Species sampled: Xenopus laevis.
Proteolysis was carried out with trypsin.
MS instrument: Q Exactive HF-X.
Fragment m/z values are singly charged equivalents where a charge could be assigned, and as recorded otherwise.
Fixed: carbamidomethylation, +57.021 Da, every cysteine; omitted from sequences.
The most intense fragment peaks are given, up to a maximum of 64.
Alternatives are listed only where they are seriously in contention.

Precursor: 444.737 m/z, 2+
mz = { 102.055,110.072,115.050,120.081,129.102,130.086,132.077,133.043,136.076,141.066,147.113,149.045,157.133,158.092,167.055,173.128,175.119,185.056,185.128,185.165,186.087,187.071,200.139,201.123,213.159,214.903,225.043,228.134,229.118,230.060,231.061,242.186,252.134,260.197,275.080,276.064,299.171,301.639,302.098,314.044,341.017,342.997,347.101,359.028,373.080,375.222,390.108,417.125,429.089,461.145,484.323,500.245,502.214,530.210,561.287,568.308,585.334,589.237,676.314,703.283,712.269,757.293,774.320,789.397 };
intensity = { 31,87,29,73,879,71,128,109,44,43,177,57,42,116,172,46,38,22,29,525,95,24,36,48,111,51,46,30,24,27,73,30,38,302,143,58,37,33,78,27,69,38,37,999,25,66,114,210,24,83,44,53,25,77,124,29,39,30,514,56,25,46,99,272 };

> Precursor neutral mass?
887.459 Da = 2 × (m/z − 1.00728).

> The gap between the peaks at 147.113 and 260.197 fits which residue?
The match is leucine or isoleucine (L/I): gap 113.084, residue mass 113.084.

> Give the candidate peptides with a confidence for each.
1. VLDDADLK, probability 99%

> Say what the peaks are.
129.102 y1-H2O+; 130.086 y1-NH3+; 147.113 y1+; 185.165 a2+; 213.159 b2+; 242.186 y2-H2O+; 260.197 y2+; 302.098 internal DDA; 375.222 y3+; 417.125 internal DDAD; 561.287 y5+; 676.314 y6+; 789.397 y7+

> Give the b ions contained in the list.
b2.

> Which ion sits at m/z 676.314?
The identity of the m/z 676.314 peak is y6+: the last 6 residues (DDADLK), charge 1+.

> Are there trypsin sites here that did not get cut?
No missed sites.